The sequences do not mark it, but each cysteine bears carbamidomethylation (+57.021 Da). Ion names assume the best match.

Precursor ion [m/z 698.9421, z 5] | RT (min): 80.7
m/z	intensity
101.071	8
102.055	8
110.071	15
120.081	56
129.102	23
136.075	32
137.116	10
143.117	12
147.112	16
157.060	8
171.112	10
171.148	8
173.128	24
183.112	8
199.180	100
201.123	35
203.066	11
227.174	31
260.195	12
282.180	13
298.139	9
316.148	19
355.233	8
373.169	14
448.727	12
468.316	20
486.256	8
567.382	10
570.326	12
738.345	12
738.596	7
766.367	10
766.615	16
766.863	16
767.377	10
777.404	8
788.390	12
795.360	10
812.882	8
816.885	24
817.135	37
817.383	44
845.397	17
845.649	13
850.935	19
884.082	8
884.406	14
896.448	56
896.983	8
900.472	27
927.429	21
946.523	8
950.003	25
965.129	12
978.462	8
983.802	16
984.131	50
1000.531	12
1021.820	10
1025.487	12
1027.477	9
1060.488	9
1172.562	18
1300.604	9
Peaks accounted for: imm Q 101.07, imm E 102.06, imm H 110.07, imm F 120.08, y1-H2O 129.10, imm Y 136.08, y1 147.11, a2 199.18, b2 227.17, y2 260.20, int(LSD-H2O) 298.14, int(LSD) 316.15, int(SDIG) 373.17, y7++ 448.73, y4 570.33, y12++ 788.39, y20+++ 884.08, y7 896.45, y23+++ 983.80, y23+++ iso1 984.13, y8 1025.49, y9 1172.56, y10 1300.60
Proposed peptide: ILSDIGLEYCKEHIEDFKQFEPNDFYLK, probability 0.90
PTMs: only the fixed ones | Chemical formula: C161H236N36O49S | Calculated monoisotopic mass: 3489.6803 Da | Precursor error: -1.8 ppm | Bonds covered: 11 of 27 | From protein: Activity-dependent neuroprotector homeobox protein (ADNP, Q9H2P0) | Measured neutral mass: 3489.674 Da

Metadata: Origin (species): Homo sapiens. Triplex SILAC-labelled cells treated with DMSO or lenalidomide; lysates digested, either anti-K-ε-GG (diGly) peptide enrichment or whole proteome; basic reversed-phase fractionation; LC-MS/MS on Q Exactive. The enzyme used for digestion was trypsin. Fragmented using HCD.